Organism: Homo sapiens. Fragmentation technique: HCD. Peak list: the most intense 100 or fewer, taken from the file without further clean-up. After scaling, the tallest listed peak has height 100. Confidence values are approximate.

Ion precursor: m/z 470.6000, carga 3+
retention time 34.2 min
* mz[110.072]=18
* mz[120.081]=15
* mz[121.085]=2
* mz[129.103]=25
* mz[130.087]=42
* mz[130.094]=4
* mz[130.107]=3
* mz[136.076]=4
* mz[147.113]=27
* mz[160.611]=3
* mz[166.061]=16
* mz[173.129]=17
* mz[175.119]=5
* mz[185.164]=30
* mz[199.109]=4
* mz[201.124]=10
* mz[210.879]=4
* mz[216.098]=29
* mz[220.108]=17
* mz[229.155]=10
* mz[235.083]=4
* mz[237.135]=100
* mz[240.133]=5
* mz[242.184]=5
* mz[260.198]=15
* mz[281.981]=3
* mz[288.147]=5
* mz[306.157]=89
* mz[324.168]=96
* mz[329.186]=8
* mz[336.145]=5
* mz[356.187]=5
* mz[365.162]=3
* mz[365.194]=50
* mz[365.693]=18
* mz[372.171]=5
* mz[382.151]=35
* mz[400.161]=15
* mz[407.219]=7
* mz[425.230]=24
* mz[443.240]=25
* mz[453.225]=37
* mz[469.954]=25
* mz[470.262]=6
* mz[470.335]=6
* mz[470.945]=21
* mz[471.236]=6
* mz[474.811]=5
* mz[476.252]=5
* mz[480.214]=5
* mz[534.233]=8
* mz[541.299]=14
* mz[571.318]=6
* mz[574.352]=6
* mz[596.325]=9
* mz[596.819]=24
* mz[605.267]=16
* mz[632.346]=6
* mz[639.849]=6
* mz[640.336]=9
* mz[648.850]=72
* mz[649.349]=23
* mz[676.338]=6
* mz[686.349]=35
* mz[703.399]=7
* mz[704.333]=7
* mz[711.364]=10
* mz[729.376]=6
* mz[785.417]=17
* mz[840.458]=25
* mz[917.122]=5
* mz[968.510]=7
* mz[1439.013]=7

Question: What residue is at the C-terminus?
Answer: Lysine (K).

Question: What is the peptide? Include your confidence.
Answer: ISQLQHENSILK (strong)

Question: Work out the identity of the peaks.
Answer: 147.113 (y1 +K), 260.198 (y2 +L), 574.352 (y5 +NSI), 703.399 (y6 +E), 840.458 (y7 +H), 968.510 (y8 +Q), 541.299 (y9²⁺ +L), 648.850 (y11²⁺ +SQ), 201.124 (b2 +IS), 329.186 (b3 +Q), 632.346 (b11²⁺), 129.103 (y1-H2O), 130.087 (y1-NH3), 476.252 (y8-NH3²⁺), 596.325 (y10-H2O²⁺), 596.819 (y10-NH3²⁺), 639.849 (y11-H2O²⁺), 640.336 (y11-NH3²⁺), 173.129 (a2), 110.072 (immonium H), 130.107 (y1-H2O 13C), 649.349 (y11²⁺ 13C)

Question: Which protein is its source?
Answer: Dynactin subunit 1 (DCTN1, Q14203), residues 1104 to 1115.